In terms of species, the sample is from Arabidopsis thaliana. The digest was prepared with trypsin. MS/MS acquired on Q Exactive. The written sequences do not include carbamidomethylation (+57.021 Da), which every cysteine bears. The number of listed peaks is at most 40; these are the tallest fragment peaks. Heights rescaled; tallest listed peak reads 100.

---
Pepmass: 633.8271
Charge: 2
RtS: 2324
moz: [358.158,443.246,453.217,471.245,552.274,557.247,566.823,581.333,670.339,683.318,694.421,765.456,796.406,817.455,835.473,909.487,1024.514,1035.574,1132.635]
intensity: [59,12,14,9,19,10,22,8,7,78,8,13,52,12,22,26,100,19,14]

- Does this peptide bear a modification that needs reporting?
  None.

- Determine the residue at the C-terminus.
  R, arginine.

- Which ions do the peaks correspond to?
  358.158 b3; 453.217 y3; 471.245 b4; 552.274 y4; 683.318 y5; 796.406 y6; 909.487 y7; 1024.514 y8

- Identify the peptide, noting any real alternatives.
  LEDLLMVYDR (0.99)

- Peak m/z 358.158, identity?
  The signal at m/z 358.158 is annotated b3: the first 3 residues (LED), charge 1+.